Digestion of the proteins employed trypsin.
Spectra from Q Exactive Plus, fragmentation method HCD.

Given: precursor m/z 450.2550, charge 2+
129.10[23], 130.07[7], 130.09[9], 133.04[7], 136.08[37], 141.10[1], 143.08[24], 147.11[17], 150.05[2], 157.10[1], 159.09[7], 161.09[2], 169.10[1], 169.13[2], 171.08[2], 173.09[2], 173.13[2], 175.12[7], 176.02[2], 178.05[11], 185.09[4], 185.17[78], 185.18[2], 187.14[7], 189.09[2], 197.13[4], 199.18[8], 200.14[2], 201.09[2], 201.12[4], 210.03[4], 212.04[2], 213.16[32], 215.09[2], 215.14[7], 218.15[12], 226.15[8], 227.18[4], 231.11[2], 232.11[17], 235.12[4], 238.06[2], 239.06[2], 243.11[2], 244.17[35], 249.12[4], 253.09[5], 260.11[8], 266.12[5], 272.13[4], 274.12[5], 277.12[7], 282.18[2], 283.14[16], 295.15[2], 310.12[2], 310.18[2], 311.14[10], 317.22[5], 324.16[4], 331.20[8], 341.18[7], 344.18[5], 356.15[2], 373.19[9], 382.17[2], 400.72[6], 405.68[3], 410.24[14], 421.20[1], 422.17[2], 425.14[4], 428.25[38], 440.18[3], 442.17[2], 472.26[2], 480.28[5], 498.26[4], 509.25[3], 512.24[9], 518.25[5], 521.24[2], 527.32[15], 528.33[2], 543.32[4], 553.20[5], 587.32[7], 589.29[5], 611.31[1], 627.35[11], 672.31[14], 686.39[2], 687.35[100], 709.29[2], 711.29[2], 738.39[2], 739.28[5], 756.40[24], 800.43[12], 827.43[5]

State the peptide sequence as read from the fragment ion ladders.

The precursor at m/z 450.2550 with charge 2+ has a neutral mass of 898.495 Da.

Start at 19.018 (water plus a proton) and follow the y series from the C-terminus:
y1 147.11: +128.09 = K
y2 244.17: +97.06 = P
y3 331.20: +87.03 = S
y4 428.25: +97.05 = P
y5 527.32: +99.07 = V
y6 687.35: +160.03 = C(+57.02)
y7 800.43: +113.08 = L/I
Intact peptide (MH+) less the final y ion: 99.07 = V

b ladder as read from the N-terminus, with a proton (1.007) as the base:
b2 213.16: +212.15 = perhaps L/I + V (order unknown)
b3 373.19: +160.03 = C(+57.02)
b4 472.26: +99.07 = V

The peptide matched here is VIC(cam)VPSPK; its mass is calculated as 898.495 Da. These steps cannot tell L from I.

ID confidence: 0.99
Assigned peaks: 147.11 = y1, 244.17 = y2, 331.20 = y3, 428.25 = y4, 527.32 = y5, 687.35 = y6, 344.18 = y6²⁺, 800.43 = y7, 400.72 = y7²⁺, 213.16 = b2, 373.19 = b3, 472.26 = b4, 129.10 = y1-H2O, 130.09 = y1-NH3, 226.15 = y2-H2O, 410.24 = y4-H2O, 185.17 = a2, 157.10 = int(PS-CO), 169.13 = int(VP-CO), 185.09 = int(PS), 197.13 = int(VP), 232.11 = int(C(cam)V-CO), 260.11 = int(C(cam)V), 274.12 = int(IC(cam)), 133.04 = C(cam) immonium